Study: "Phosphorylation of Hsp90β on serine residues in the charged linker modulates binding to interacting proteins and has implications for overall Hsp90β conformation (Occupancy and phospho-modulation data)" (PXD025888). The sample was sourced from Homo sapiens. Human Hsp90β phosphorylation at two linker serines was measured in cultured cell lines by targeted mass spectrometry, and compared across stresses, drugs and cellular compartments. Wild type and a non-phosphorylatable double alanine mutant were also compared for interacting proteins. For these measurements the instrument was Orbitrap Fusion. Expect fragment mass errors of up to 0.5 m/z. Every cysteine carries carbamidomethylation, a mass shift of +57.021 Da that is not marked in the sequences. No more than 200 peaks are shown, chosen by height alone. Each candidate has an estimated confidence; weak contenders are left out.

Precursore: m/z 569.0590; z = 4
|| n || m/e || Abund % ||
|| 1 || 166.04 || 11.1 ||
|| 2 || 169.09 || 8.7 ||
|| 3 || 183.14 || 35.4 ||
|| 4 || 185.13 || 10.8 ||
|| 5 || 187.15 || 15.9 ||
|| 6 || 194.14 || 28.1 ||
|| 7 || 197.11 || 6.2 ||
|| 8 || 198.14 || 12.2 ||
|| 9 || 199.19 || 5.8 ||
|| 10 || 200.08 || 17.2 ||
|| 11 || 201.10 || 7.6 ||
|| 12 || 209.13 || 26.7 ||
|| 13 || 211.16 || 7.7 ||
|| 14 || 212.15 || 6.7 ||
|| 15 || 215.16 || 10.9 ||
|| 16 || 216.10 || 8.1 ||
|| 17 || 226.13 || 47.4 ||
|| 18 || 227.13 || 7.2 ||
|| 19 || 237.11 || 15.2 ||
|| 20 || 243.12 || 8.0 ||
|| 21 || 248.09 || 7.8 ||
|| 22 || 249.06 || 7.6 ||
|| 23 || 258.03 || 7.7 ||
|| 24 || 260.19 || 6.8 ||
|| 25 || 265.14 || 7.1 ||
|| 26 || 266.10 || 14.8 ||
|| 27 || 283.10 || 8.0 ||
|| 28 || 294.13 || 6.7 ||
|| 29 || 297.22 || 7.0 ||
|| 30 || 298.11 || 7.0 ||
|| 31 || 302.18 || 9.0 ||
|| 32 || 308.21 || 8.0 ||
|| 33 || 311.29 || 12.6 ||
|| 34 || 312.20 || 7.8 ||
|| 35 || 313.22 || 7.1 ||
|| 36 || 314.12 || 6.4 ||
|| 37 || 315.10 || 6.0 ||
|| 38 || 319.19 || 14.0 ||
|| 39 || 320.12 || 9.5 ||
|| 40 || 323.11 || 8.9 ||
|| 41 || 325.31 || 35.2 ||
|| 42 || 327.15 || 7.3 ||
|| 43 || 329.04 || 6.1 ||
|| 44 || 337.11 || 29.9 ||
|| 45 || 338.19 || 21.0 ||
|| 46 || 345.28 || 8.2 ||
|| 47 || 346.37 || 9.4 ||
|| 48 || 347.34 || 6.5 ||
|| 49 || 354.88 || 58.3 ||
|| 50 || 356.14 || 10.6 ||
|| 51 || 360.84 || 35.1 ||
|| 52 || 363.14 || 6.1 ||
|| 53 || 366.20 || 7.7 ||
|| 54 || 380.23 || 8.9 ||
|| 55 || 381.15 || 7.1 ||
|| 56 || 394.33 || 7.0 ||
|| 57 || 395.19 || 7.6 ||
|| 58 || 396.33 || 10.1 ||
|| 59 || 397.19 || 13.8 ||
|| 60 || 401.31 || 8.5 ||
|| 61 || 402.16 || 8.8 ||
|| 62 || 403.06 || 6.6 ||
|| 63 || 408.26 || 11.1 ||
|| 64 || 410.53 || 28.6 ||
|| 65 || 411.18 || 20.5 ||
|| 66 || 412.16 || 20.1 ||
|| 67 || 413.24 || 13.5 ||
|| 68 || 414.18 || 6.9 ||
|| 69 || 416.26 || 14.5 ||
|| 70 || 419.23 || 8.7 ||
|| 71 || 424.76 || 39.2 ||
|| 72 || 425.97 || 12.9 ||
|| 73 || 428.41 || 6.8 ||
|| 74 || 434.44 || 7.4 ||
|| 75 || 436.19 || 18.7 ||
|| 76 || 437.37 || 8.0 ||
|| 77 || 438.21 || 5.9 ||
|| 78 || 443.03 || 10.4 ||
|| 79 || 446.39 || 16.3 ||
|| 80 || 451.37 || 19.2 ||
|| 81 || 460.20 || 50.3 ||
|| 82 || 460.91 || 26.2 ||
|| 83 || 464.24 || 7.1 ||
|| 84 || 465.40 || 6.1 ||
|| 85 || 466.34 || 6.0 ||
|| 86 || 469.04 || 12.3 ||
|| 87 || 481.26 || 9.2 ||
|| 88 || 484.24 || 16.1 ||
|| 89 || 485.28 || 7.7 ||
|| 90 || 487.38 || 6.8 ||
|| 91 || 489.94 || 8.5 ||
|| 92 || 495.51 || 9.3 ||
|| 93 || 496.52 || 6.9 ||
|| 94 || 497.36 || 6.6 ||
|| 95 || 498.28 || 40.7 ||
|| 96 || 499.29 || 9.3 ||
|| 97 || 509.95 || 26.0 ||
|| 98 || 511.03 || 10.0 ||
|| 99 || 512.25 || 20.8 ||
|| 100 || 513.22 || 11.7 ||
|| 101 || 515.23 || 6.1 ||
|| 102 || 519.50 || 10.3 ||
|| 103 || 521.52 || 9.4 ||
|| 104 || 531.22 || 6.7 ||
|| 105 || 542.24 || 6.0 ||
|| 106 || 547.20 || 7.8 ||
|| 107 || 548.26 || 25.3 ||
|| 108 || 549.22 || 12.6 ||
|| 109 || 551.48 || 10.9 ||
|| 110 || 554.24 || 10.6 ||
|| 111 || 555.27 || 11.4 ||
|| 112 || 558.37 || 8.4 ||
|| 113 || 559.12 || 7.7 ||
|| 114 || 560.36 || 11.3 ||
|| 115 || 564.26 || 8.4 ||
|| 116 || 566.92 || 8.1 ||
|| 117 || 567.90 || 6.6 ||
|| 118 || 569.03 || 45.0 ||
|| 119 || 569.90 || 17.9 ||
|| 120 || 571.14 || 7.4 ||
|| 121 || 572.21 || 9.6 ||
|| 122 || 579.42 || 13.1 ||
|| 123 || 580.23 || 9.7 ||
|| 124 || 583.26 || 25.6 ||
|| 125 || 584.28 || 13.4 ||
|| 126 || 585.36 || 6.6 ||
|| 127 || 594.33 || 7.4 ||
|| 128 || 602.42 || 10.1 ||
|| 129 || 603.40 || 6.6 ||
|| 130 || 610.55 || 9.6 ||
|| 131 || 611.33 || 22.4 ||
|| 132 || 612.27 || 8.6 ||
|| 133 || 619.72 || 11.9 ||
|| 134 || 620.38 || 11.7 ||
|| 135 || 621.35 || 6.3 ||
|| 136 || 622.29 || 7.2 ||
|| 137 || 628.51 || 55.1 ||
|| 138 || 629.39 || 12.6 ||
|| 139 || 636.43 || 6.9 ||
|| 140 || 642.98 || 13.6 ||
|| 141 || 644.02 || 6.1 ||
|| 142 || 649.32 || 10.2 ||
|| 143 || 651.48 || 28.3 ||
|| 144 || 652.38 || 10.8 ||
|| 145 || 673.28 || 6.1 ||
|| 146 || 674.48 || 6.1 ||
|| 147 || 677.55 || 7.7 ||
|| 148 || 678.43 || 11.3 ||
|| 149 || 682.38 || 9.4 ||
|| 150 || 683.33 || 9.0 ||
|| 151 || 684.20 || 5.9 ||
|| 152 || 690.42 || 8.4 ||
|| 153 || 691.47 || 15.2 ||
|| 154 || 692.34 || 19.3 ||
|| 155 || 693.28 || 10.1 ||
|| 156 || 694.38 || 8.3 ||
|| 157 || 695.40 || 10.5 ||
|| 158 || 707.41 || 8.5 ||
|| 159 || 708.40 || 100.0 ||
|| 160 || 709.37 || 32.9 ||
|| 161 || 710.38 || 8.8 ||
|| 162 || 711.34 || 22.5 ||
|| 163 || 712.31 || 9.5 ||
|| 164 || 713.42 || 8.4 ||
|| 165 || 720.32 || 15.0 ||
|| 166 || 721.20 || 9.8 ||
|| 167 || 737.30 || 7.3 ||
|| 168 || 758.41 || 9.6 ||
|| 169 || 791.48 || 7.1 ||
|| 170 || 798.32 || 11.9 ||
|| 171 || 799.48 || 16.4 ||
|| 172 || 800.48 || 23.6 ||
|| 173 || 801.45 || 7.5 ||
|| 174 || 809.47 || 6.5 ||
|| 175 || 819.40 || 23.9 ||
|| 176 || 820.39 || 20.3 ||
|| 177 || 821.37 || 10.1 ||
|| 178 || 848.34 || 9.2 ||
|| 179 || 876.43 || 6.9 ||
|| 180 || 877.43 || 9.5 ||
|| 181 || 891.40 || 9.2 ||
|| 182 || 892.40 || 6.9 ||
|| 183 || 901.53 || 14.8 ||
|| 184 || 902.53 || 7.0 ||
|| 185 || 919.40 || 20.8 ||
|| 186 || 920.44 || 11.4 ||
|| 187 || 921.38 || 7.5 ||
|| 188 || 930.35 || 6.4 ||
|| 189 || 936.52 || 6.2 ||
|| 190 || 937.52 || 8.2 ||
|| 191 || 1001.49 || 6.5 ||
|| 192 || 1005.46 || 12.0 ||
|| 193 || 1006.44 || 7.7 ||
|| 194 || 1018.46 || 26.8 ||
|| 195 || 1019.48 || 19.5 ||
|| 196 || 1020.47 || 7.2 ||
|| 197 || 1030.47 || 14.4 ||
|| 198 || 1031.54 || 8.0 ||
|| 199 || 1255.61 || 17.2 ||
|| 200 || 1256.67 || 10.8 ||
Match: AQHVFQHAVPQEGK(+8)PITNQK(+8) [99%]
Formula: C88[13C]12H157N27[15N]4O29
Monoisotopic mass: 2272.2047 Da
Precursor error: +0.9 ppm
Bond coverage: 16 of 19
Source protein: Bleomycin hydrolase (BLMH, Q13867)
Protein's organism: Homo sapiens
Neutral mass: 2272.207 Da
Interpreted peaks:
  708.40 y6
  354.88 y6^2+
  628.51 y11^2+
  460.20 b8^2+
  498.28 y4
  424.76 b7^2+
  709.37 y6 isotope
  337.11 b3
  1018.46 b9
  583.26 b5
  711.34 b6
  611.33 y5
  919.40 b8
  1019.48 b9 isotope
  436.19 b4
  200.08 b2
  1255.61 y11
  266.10 y2-NH3
  901.53 y8
  1030.47 y9
  397.19 y3
  920.44 b8 isotope
  1256.67 y11 isotope
  712.31 b6 isotope
  499.29 y4 isotope
  848.34 b7
  481.26 y4-NH3
  380.23 y3-NH3
  419.23 b4-NH3 or y11^3+
  169.09 b3^2+
  612.27 y5 isotope
  690.42 y6-H2O
  558.37 b10^2+
  283.10 y2
  1031.54 y9 isotope
  594.33 y5-NH3
  622.29 b11^2+
  265.14 y2-H2O
  902.53 y8 isotope
  1001.49 b9-NH3